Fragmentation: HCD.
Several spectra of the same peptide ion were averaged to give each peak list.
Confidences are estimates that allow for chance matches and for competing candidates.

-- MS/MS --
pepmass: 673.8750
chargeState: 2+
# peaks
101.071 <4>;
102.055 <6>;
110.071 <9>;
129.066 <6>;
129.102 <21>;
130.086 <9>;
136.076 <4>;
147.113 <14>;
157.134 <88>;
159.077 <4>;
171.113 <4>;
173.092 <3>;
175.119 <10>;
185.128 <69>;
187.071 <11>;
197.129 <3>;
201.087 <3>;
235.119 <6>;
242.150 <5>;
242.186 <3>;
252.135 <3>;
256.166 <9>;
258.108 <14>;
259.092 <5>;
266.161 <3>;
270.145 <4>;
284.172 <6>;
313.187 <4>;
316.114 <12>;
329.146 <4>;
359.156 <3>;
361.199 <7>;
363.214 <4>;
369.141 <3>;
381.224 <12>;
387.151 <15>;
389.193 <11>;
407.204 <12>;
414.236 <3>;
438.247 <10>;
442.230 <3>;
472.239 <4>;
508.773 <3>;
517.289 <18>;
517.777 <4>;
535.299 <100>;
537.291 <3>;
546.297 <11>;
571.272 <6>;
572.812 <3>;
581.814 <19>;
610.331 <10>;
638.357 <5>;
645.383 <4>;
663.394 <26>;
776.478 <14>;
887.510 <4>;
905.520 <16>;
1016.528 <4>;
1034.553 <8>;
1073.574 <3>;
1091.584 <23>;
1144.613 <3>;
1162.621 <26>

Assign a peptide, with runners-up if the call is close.
ALAGEEIKPGPHK [0.99]

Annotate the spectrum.
101.071 → int(AG-CO)
102.055 → imm. E
110.071 → imm. H
129.066 → int(AG)
129.102 → y_1-H2O
130.086 → y_1-NH3
147.113 → y_1
157.134 → a_2
159.077 → int(GE-CO)
185.128 → b_2
187.071 → int(GE)
235.119 → int(PH)
242.150 → int(LAG)
242.186 → int(IK)
252.135 → int(PGP)
256.166 → b_3
258.108 → int(AGE)
259.092 → int(EE)
266.161 → y_2-H2O
284.172 → y_2
313.187 → b_4
316.114 → int(GEE)
363.214 → y_3-H2O
381.224 → y_3
387.151 → int(AGEE)
389.193 → int(PGPH)
414.236 → a_5
438.247 → y_4
442.230 → b_5
535.299 → y_5
537.291 → y_10-H2O^2
546.297 → y_10^2
571.272 → b_6
572.812 → y_11-H2O^2
581.814 → y_11^2
638.357 → y_12^2
663.394 → y_6
776.478 → y_7
887.510 → y_8-H2O
905.520 → y_8
1073.574 → y_10-H2O
1091.584 → y_10
1144.613 → y_11-H2O
1162.621 → y_11

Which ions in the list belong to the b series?
b2, b3, b4, b5 and b6.

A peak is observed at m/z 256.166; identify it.
That's b_3 at m/z 256.166, in other words the first 3 residues (ALA), charge 1+.

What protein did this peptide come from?
Cysteine synthase A (cysK, P0ABK5), residues 214 to 226.

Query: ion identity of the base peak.
m/z 535.299 is assigned as y_5, that is, the last 5 residues (PGPHK), charge 1+.